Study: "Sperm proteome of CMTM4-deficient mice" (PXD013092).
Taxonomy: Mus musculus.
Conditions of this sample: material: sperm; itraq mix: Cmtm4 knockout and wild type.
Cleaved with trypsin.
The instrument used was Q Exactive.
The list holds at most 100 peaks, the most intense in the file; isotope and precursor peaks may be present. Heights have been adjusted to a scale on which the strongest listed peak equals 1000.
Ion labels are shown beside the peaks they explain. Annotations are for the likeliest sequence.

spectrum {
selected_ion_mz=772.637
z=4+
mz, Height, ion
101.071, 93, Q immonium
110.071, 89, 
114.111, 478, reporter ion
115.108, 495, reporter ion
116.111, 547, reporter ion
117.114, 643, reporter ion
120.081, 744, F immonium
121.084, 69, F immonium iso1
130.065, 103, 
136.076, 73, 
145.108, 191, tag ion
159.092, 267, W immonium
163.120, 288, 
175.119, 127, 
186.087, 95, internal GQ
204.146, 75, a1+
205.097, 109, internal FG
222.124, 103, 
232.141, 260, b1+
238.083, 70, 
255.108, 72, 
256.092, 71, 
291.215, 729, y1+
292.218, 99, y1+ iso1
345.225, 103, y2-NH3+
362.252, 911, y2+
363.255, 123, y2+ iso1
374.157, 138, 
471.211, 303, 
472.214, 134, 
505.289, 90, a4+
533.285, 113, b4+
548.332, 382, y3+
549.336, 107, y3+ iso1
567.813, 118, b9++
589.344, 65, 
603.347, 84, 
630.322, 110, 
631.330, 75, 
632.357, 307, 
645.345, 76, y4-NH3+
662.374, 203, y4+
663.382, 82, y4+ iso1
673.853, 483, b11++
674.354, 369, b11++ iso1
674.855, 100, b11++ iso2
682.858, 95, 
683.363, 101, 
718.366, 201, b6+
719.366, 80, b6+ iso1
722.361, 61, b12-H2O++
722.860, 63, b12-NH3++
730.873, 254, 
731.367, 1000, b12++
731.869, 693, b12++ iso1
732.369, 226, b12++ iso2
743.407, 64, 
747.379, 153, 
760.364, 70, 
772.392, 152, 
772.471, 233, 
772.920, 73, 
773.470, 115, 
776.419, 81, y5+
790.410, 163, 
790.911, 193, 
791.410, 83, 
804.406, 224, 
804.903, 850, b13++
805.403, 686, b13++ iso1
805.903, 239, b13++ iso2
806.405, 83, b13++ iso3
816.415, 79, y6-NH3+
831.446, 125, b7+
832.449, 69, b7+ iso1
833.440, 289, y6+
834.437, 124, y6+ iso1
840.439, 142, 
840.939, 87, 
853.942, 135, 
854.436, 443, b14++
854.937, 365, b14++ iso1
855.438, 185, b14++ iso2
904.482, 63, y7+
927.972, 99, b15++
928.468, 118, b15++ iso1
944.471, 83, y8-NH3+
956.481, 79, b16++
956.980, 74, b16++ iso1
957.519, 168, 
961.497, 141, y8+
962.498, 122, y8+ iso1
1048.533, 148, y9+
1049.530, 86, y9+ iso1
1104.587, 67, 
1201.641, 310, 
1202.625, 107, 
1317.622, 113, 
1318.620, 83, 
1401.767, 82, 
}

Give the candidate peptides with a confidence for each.
[+144.1021]-SGPFGQIFRPDN[+0.9840]FVFGQSGAGNNWAK[+144.1021] (98%)

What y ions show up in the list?
y1, y2, y3, y4, y5, y6, y7, y8 and y9.

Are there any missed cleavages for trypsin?
No missed sites.

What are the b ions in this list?
b1, b4, b6, b7, b9, b11, b12, b13, b14, b15 and b16.

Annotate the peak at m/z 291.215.
The ion y1+ accounts for m/z 291.215: the last residue (K), charge 1+.